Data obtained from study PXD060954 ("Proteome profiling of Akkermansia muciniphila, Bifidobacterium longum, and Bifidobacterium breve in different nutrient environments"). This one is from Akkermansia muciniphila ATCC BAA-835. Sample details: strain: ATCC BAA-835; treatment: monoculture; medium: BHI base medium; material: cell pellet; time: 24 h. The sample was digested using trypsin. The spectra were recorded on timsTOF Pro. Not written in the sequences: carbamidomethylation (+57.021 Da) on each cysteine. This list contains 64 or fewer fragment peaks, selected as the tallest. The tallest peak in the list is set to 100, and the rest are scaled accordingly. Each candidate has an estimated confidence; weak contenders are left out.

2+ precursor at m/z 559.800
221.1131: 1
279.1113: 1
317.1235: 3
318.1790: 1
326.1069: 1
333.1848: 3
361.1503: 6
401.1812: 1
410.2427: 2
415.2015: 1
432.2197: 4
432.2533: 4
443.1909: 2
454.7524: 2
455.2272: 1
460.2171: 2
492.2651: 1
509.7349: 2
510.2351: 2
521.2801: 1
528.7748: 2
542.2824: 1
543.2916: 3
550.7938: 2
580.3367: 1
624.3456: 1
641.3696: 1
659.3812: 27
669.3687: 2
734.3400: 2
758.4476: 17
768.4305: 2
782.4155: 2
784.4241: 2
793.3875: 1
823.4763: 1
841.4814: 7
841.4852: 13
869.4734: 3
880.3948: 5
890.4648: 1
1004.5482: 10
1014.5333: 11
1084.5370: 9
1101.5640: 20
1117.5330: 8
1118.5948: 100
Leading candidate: NYT(-h2o)VVQVASR
Match probability: 90%
Modifications: dehydration on T3 | Elemental formula: C49H79N15O15 | Monoisotopic mass: 1117.5880 Da | Explained intensity: 66% | Backbone bonds with an ion: 6 of 9 | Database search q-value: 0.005 | Protein: 17 kDa surface antigen (Amuc_1310, B2URP9) | Residues: 126-135 | Taxon: Akkermansia muciniphila
Fragment ions: 333.1848 = y3 | 361.1503 = b3 | 432.2197 = a4 | 432.2533 = y4 | 443.1909 = b4-NH3 | 460.2171 = b4 | 543.2916 = y5-NH3 | 550.7938 = precursor-H2O++ | 641.3696 = y6-H2O | 659.3812 = y6 | 758.4476 = y7 | 823.4763 = y8-H2O | 841.4852 = y8 | 1004.5482 = y9 | 1118.5948 = precursor